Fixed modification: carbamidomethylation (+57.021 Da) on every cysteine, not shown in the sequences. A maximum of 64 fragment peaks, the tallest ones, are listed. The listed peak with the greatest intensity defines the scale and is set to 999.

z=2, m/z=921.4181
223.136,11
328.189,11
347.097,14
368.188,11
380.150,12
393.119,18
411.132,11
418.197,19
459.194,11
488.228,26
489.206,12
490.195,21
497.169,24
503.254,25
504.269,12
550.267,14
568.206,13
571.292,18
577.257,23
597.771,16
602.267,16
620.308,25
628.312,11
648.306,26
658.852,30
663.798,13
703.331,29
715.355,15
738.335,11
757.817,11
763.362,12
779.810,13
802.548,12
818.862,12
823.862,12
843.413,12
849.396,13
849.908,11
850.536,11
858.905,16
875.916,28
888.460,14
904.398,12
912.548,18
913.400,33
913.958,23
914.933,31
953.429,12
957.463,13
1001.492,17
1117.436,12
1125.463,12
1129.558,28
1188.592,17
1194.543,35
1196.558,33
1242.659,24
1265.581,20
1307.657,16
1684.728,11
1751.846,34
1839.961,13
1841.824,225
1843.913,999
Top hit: GGDYALAPGSQSSEM[Oxidation]SLR [low]
Precursor neutral mass: 1840.822 Da
Assignments:
223.136,11 <unknown>
328.189,11 <unknown>
347.097,14 <unknown>
368.188,11 <unknown>
380.150,12 <unknown>
393.119,18 <unknown>
411.132,11 <unknown>
418.197,19 <unknown>
459.194,11 <unknown>
488.228,26 <unknown>
489.206,12 <unknown>
490.195,21 <unknown>
497.169,24 <unknown>
503.254,25 <unknown>
504.269,12 <y4-H2O>
550.267,14 <unknown>
568.206,13 <unknown>
571.292,18 <unknown>
577.257,23 <b6>
597.771,16 <y11++>
602.267,16 <unknown>
620.308,25 <unknown>
628.312,11 <unknown>
648.306,26 <b7>
658.852,30 <unknown>
663.798,13 <unknown>
703.331,29 <unknown>
715.355,15 <unknown>
738.335,11 <y6>
757.817,11 <unknown>
763.362,12 <unknown>
779.810,13 <unknown>
802.548,12 <unknown>
818.862,12 <unknown>
823.862,12 <unknown>
843.413,12 <unknown>
849.396,13 <unknown>
849.908,11 <unknown>
850.536,11 <unknown>
858.905,16 <unknown>
875.916,28 <unknown>
888.460,14 <unknown>
904.398,12 <unknown>
912.548,18 <unknown>
913.400,33 <unknown>
913.958,23 <unknown>
914.933,31 <unknown>
953.429,12 <y8>
957.463,13 <unknown>
1001.492,17 <unknown>
1117.436,12 <unknown>
1125.463,12 <unknown>
1129.558,28 <unknown>
1188.592,17 <unknown>
1194.543,35 <y11>
1196.558,33 <unknown>
1242.659,24 <unknown>
1265.581,20 <y12>
1307.657,16 <unknown>
1684.728,11 <unknown>
1751.846,34 <unknown>
1839.961,13 <unknown>
1841.824,225 <parent>
1843.913,999 <unknown>

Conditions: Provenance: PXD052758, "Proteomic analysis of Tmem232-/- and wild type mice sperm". The sample material stems from Mus musculus. Proteins were cut into peptides with trypsin. The instrument used was timsTOF Pro. Note that fragments of known charge are reported as if singly charged.